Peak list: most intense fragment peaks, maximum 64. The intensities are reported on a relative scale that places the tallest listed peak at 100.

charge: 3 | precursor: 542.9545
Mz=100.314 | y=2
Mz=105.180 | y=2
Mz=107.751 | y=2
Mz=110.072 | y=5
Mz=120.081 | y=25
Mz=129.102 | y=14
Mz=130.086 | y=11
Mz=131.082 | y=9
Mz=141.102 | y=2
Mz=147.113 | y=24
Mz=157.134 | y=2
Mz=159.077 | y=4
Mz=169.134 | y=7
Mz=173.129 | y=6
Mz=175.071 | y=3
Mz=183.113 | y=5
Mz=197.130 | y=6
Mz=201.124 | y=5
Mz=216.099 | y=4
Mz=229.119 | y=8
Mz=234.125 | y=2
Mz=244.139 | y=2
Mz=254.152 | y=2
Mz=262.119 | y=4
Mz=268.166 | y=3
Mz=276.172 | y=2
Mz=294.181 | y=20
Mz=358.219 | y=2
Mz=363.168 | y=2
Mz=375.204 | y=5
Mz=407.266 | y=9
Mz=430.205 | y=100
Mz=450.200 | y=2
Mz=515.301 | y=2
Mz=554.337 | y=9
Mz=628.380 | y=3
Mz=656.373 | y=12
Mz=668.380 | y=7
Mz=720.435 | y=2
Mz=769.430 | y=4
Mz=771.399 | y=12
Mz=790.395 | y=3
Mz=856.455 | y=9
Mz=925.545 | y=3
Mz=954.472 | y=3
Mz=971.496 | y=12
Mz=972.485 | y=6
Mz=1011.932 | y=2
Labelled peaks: F immonium at 120.081; y1-H2O+ at 129.102; y1-NH3+ at 130.086; y1+ at 147.113; int. DI-CO at 201.124; int. TN at 216.099; int. DI at 229.119; int. NF-CO at 234.125; b2+ at 244.139; int. NF at 262.119; y2-H2O+ at 276.172; y2+ at 294.181; int. TNF at 363.168; int. NFL at 375.204; y3+ at 407.266; b4+ at 430.205; int. STNF at 450.200; y4+ at 554.337; a6+ at 628.380; b6+ at 656.373; y5+ at 668.380; y6+ at 769.430; b7+ at 771.399; y7+ at 856.455; y8-NH3+ at 954.472; y8+ at 971.496
First choice: SRADILDSTNFLFK (confidence 99%)
PTMs: none
Molecular formula: C73H115N19O23
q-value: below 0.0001
Measured neutral mass: 1625.842 Da

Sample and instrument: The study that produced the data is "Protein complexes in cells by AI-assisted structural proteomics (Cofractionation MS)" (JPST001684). The sample was sourced from Bacillus subtilis subsp. subtilis str. 168. Conditions of this sample: strain: 168. Protease used: trypsin. The mass spectrometer used for acquisition was Q Exactive.